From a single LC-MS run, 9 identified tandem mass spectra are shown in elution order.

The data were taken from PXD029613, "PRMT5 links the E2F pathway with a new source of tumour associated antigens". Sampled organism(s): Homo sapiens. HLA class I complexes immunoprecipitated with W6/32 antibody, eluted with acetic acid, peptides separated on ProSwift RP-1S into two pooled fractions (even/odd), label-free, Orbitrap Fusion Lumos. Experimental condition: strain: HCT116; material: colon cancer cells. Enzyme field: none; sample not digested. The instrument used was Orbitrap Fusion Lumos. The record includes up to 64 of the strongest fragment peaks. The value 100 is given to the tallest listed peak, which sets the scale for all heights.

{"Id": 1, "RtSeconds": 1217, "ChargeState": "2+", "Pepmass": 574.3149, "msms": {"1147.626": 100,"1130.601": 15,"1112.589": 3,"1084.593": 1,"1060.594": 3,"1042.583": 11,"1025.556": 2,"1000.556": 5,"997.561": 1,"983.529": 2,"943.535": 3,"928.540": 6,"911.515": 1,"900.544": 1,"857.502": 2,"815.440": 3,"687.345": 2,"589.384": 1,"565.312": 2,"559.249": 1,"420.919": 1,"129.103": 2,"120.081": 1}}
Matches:
#1 FGKKKGPNANS [0.99]
Identified fragments:
precursor 1147.626
b10 1042.583
b9 928.540
y10 1000.556
y8 815.440
y9 943.535
b10-NH3 1025.556
precursor-H2O++ 565.312
b8 857.502
y7 687.345
y10-NH3 983.529
y6 559.249
b9-NH3 911.515
b5 589.384
imm(F) 120.081
a9 900.544

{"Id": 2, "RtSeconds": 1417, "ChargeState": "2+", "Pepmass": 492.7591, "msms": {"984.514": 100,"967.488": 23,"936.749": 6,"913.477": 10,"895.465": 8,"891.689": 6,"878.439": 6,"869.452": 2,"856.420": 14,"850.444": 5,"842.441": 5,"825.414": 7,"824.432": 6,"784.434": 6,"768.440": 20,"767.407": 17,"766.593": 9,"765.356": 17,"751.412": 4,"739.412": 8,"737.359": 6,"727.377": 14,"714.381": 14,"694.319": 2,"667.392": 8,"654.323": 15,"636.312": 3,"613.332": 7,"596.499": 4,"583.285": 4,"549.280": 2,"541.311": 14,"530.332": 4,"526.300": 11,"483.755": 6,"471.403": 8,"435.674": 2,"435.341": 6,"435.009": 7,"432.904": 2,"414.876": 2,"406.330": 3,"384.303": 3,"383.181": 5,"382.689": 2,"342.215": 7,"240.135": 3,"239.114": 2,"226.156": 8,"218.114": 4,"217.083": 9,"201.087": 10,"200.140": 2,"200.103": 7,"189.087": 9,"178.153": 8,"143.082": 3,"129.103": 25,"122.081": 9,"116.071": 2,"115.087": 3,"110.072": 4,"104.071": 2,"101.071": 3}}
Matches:
#1 SETHKAIQA [0.99]
Identified fragments:
precursor 984.514
y7 768.440
b7 767.407
b6 654.323
y2-NH3 201.087
a2 189.087
b2 217.083
y6 667.392
a7 739.412
b8 895.465
y2-H2O 200.103
precursor-H2O++ 483.755
b8-NH3 878.439
y5 530.332
imm(H) 110.072
b5 583.285
y2 218.114
y7-NH3 751.412
imm(Q) 101.071
b6-H2O 636.312

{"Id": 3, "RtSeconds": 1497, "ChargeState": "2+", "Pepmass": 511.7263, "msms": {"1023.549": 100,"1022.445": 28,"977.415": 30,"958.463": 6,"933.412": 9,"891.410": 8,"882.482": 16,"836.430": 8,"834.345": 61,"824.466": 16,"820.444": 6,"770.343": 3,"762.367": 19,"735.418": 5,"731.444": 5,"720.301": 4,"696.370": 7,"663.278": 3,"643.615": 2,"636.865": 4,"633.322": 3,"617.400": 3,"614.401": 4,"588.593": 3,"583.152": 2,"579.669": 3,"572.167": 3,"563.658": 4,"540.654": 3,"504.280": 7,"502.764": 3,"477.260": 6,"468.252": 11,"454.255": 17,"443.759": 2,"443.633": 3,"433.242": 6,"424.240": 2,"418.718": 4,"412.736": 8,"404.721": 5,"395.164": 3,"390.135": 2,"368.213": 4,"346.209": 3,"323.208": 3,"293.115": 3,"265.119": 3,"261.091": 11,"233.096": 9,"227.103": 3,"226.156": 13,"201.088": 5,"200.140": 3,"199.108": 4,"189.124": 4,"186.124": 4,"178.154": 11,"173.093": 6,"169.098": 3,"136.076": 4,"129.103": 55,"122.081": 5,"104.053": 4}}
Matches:
#1 MEEEASGKAA [0.90]
Identified fragments:
precursor 1022.445
y8 762.367
b2 261.091
b9 933.412
a2 233.096
y9 891.410
y6 504.280
y5 433.242
imm(M) 104.053
y7 633.322
y4 346.209
b3 390.135

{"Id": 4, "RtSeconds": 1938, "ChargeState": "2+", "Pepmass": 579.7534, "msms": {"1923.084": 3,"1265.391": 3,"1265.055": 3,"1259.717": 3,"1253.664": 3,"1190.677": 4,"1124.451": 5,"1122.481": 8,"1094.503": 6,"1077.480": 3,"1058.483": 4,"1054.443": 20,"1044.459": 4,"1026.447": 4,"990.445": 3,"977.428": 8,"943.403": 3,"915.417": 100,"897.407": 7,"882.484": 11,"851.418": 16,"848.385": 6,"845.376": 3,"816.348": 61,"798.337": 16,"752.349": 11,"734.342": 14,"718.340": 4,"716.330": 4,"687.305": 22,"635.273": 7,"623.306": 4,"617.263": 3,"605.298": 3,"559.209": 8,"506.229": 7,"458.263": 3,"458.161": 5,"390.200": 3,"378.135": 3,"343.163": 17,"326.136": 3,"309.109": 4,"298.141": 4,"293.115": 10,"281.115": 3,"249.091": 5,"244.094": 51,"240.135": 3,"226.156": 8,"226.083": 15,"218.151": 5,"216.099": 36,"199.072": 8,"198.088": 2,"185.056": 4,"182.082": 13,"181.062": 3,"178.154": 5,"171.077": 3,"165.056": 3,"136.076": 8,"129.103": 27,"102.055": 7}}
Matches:
#1 NEVEKTM[Oxidation]EY [0.99]
Identified fragments:
y7 915.417
y6 816.348
b2 244.094
a2 216.099
y5 687.305
b3 343.163
y7-CH4SO 851.418
y6-H2O 798.337
b2-H2O 226.083
y1 182.082
y6-CH4SO 752.349
y2-H2O 293.115
imm(Y) 136.076
y4 559.209
b8 977.428
imm(E) 102.055
internal EKTM[Oxidation] 506.229
y7-H2O 897.407
b7 848.385
y3 458.161
internal TM[Oxidation] 249.091
y5-CH4SO 623.306
y8-H2O 1026.447
y8 1044.459
internal TM[Oxidation]E 378.135
internal VEKT 458.263
b3-NH3 326.136

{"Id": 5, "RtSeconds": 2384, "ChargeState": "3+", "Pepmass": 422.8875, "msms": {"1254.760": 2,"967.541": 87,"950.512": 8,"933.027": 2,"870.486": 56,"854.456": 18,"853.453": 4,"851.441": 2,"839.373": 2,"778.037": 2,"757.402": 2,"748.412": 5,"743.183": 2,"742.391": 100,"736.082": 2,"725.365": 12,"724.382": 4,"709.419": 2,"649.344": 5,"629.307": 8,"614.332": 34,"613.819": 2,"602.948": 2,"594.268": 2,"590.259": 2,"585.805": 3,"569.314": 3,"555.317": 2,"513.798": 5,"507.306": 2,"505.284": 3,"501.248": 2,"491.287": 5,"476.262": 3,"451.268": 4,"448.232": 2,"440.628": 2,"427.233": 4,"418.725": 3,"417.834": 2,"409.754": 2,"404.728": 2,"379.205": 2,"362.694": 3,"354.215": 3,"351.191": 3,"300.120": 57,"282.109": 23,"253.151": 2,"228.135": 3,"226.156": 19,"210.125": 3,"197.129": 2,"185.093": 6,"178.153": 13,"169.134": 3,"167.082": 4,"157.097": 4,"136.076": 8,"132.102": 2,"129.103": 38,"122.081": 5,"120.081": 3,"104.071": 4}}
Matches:
#1 PSDPKQYRYI [0.99]
Identified fragments:
y5 742.391
y7 967.541
b3 300.120
y6 870.486
y4 614.332
b3-H2O 282.109
internal PK 226.156
y5-NH3 725.365
imm(Y) 136.076
y7-NH3 950.512
b2 185.093
y6-NH3++ 427.233
y6-NH3 853.453
b2-H2O 167.082
y3 451.268
a2 157.097
internal PKQ 354.215
internal QYR 448.232
y1 132.102

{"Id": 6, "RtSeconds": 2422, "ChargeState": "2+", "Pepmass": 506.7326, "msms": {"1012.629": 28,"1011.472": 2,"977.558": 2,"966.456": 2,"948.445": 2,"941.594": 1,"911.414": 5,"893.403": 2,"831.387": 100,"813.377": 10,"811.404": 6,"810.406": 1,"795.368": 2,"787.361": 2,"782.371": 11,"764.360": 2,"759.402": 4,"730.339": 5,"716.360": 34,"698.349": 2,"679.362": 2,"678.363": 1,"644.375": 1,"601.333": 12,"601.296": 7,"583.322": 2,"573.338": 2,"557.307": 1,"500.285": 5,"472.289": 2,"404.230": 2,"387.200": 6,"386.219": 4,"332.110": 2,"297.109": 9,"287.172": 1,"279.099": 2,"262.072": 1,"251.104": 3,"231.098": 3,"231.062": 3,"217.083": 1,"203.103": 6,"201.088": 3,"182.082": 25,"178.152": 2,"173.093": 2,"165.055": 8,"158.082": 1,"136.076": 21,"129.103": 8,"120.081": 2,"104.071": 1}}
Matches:
#1 TERLTDDY [0.99]
Identified fragments:
b7 831.387
b6 716.360
y1 182.082
imm(Y) 136.076
b5 601.333
y6 782.371
b7-H2O 813.377
y2 297.109
b3 387.200
a2 203.103
b4 500.285
y7 911.414
b2 231.098
internal DD 231.062
b5-H2O 583.322
y7-H2O 893.403
a5 573.338
b6-H2O 698.349
internal TDD 332.110
y6-H2O 764.360
a4 472.289
y2-H2O 279.099
internal TD 217.083

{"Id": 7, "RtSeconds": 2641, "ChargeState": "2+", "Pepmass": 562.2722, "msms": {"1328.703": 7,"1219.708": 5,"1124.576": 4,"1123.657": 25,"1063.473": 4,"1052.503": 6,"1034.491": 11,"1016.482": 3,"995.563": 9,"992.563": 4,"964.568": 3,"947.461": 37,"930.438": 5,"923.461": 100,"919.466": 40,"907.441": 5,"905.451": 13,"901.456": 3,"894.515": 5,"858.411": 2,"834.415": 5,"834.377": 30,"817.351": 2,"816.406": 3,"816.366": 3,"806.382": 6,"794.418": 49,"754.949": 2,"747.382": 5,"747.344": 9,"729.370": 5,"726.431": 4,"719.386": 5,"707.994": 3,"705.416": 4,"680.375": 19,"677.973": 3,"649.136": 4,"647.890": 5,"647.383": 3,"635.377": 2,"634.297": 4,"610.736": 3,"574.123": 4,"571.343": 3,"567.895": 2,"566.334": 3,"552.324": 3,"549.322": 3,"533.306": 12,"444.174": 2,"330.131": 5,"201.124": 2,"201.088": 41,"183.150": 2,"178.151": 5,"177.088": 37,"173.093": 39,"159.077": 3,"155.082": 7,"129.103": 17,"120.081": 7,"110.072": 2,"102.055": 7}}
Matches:
#1 AEENFRSISA [0.99]
Identified fragments:
y8 923.461
y7 794.418
b2 201.088
a8 919.466
a2 173.093
b8 947.461
y2 177.088
b7 834.377
y6 680.375
y8-H2O 905.451
y5 533.306
b9 1034.491
b6 747.344
imm(E) 102.055
imm(F) 120.081
y9 1052.503
a7 806.382
b3 330.131
b8-NH3 930.438
b7-H2O 816.366
y2-H2O 159.077
b9-H2O 1016.482
internal SI 201.124
b7-NH3 817.351
b4 444.174

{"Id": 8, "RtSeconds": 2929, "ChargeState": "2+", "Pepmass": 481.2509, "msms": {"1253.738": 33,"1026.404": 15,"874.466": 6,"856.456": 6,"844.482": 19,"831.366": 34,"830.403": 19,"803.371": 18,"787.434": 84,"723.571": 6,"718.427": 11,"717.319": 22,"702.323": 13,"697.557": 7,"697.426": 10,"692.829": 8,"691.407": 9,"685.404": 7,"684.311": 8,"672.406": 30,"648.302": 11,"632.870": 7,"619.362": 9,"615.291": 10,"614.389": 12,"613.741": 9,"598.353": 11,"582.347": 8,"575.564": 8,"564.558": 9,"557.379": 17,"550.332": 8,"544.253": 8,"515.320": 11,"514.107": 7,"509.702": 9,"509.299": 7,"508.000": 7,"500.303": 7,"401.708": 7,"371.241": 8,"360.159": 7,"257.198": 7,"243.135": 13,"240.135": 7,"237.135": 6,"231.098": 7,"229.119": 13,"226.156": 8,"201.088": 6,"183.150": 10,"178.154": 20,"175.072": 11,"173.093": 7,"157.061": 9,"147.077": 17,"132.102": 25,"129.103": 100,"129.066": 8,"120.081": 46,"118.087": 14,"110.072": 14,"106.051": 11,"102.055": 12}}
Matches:
#1 SSDDGRVLI [0.99]
Identified fragments:
y7 787.434
y6 672.406
y1 132.102
b7 717.319
b8 830.403
a2 147.077
y5 557.379
b2 175.072
b2-H2O 157.061
y8 874.466
y8-H2O 856.456

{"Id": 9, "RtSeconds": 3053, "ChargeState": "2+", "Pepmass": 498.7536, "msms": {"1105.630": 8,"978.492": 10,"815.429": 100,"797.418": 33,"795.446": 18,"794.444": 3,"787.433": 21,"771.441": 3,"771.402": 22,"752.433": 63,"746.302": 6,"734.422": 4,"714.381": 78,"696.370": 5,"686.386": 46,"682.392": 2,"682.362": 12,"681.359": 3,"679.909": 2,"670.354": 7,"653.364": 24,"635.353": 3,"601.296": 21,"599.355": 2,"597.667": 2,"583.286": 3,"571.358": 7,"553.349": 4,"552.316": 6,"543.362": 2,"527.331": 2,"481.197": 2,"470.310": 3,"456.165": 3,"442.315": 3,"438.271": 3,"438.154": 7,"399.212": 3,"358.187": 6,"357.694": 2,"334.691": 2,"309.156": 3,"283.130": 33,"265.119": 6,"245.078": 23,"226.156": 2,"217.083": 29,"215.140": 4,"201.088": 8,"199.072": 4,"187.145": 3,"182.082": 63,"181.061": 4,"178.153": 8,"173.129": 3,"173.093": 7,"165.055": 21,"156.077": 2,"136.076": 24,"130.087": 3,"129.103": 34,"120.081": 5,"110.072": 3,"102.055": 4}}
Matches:
#1 DEVRTLTY [0.99]
Identified fragments:
b7 815.429
b6 714.381
y1 182.082
y6 752.433
a6 686.386
y2 283.130
b7-H2O 797.418
a2 217.083
y5 653.364
imm(Y) 136.076
b2 245.078
b5 601.296
a7 787.433
y2-H2O 265.119
b6-H2O 696.370
imm(E) 102.055
internal TL 215.140
y6-H2O 734.422
internal TL-CO 187.145
b5-H2O 583.286
internal VRTL 470.310
y5-H2O 635.353
b7-H2O++ 399.212
b6++ 357.694